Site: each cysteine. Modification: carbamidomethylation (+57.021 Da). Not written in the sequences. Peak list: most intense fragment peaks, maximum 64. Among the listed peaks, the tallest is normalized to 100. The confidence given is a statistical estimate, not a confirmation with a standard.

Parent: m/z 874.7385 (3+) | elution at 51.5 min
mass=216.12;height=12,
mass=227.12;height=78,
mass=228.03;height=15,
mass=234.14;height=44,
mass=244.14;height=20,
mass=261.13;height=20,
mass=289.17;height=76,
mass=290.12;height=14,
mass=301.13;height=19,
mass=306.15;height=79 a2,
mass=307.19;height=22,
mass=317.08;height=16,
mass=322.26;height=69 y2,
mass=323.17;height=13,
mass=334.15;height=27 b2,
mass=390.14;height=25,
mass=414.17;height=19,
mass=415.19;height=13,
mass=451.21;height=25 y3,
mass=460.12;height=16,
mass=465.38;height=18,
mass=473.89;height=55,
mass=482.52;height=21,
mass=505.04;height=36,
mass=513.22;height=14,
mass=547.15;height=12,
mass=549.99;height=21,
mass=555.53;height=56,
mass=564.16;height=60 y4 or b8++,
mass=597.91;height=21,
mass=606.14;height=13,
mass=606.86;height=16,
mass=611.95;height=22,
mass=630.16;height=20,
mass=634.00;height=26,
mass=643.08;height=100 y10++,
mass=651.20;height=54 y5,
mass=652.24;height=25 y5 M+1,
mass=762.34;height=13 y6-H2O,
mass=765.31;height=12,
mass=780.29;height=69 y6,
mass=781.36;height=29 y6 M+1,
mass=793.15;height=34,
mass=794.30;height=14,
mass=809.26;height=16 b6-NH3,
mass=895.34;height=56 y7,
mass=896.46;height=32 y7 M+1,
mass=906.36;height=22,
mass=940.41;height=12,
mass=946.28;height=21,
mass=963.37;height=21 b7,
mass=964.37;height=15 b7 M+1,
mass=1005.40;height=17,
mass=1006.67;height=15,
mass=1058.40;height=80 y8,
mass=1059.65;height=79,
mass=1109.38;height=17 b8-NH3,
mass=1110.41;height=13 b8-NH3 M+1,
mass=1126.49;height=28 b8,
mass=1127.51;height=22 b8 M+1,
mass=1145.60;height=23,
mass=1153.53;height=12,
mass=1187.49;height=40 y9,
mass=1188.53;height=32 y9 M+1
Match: WFNTNYHYIVPEYDESIEFR
ID confidence: near certain
Could also be: none
Mods: none
Formula: C124H164N28O36
Calculated monoisotopic mass: 2621.1863 Da
Bonds covered: 11 of 19
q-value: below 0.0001
Protein match: 5-methyltetrahydropteroyltriglutamate--homocysteine methyltransferase (metE, P80877)
Protein positions: 113-132
Protein's organism: Bacillus subtilis

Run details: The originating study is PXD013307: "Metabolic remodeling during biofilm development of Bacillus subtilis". Taxonomy: Bacillus subtilis subsp. subtilis NCIB 3610 = ATCC 6051 = DSM 10. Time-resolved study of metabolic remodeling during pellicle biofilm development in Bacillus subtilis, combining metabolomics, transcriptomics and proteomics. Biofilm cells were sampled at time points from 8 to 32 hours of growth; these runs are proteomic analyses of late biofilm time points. The sample: strain: NCIB 3610; material: pellicle biofilm cells; time: 32 h. Digestion protease: trypsin. Tandem mass spectra were obtained by HCD. MS2 resolution: low (0.5 m/z tolerance).